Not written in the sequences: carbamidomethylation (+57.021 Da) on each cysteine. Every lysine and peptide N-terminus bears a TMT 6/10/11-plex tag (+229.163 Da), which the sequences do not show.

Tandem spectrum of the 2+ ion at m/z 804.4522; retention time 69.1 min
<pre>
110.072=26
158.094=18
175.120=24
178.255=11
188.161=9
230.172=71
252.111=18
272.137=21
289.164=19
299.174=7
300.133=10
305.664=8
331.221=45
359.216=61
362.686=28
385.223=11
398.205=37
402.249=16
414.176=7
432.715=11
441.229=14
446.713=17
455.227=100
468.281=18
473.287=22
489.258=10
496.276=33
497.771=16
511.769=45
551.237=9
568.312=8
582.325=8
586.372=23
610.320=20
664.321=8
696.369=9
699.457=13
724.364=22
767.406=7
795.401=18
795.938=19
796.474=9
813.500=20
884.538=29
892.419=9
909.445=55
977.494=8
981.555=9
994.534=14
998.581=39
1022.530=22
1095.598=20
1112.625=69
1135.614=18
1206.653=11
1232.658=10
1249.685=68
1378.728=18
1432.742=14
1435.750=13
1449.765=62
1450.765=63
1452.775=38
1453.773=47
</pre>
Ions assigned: {"110.072": "H immonium", "158.094": "y_1-NH3", "175.120": "y_1", "230.172": "whole tag", "252.111": "HN internal", "272.137": "y_3-NH3", "289.164": "y_3", "299.174": "ANI internal", "300.133": "NNA internal", "331.221": "a_1", "359.216": "b_1", "385.223": "y_4-NH3", "402.249": "y_4", "414.176": "NNAN internal", "446.713": "b_6-NH3²⁺", "455.227": "b_6²⁺", "468.281": "a_2", "473.287": "y_5", "496.276": "b_2", "511.769": "b_7²⁺", "568.312": "b_8²⁺", "582.325": "a_3", "586.372": "y_6", "610.320": "b_3", "696.369": "a_4", "699.457": "y_7", "724.364": "b_4", "767.406": "a_5", "795.401": "b_5", "795.938": "precursor-NH3²⁺", "796.474": "y_8-NH3", "813.500": "y_8", "884.538": "y_9", "892.419": "b_6-NH3", "909.445": "b_6", "981.555": "y_10-NH3", "994.534": "a_7", "998.581": "y_10", "1022.530": "b_7", "1095.598": "y_11-NH3", "1112.625": "y_11", "1135.614": "b_8", "1206.653": "b_9", "1232.658": "y_12-NH3", "1249.685": "y_12"}
First choice: EHNNANILALGGR
Confidence: near certain
Monoisotopic mass: 1606.8742 Da
Taxon: Desulfitobacterium hafniense
Precursor neutral mass: 1606.890 Da
Residues whose order the peaks leave open: none

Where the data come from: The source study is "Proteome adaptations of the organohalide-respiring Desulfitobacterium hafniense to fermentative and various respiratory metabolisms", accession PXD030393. The sample originates from Desulfitobacterium hafniense DCB-2. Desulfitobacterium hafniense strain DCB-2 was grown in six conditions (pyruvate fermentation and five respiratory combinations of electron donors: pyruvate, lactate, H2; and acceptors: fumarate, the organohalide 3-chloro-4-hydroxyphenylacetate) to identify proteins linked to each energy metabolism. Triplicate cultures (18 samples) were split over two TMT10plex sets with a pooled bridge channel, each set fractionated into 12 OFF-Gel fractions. Sample details: strain: DCB-2; material: cells; extract: OFF-Gel peptide fraction; fraction: 09. Digestion was done with trypsin. MS instrument: Orbitrap Fusion Lumos | fragmentation: HCD.